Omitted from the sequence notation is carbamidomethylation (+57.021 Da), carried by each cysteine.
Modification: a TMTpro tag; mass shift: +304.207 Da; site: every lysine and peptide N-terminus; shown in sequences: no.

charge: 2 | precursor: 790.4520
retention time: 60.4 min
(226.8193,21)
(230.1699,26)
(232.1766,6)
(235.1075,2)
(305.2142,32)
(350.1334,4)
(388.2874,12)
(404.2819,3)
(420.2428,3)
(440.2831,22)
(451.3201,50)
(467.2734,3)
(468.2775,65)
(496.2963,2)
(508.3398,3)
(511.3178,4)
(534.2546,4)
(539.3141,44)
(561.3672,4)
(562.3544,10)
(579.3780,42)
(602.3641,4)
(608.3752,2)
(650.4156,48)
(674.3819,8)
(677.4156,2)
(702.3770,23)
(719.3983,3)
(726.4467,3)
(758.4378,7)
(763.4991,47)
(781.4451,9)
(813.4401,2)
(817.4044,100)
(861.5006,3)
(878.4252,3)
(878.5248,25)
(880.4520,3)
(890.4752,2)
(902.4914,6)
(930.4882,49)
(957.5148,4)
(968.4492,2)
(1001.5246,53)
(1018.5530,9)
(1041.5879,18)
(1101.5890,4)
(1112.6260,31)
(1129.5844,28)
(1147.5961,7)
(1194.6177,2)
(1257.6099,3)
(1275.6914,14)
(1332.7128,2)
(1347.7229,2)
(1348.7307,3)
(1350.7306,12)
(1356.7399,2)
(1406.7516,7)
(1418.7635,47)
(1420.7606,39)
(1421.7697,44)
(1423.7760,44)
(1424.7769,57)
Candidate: YAYDLAQK
Assignment confidence: 0.99
Runners-up: n/a
Formula: C61[13C]14H116N12[15N]4O20 | Share of listed intensity explained: 64% | Cleavages seen: 7 of 7 | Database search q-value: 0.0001 | Source protein: 3-isopropylmalate dehydrogenase (leuB, Q6MNJ0) | Precursor neutral mass: 1578.889 Da | Stretches of unproven order: none
Labelled peaks:
m/z 235.1075: internal AY
m/z 305.2142: tag ion
m/z 350.1334: internal AYD
m/z 440.2831: a_1
m/z 451.3201: y_1
m/z 468.2775: b_1
m/z 511.3178: a_2
m/z 539.3141: b_2
m/z 561.3672: y_2-H2O
m/z 562.3544: y_2-NH3
m/z 579.3780: y_2
m/z 650.4156: y_3
m/z 674.3819: a_3
m/z 702.3770: b_3
m/z 763.4991: y_4
m/z 781.4451: parent-H2O++
m/z 817.4044: b_4
m/z 861.5006: y_5-NH3
m/z 878.5248: y_5
m/z 902.4914: a_5
m/z 930.4882: b_5
m/z 1001.5246: b_6
m/z 1041.5879: y_6
m/z 1101.5890: a_7
m/z 1112.6260: y_7
m/z 1129.5844: b_7

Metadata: This one is from Bdellovibrio bacteriovorus HD100. The sample: strain: HD100 and K-12 MG1655; material: cell pellet; genotype: wild type; medium: Ca/HEPES buffer. The digesting enzyme was trypsin. Instrument: Orbitrap Fusion Lumos.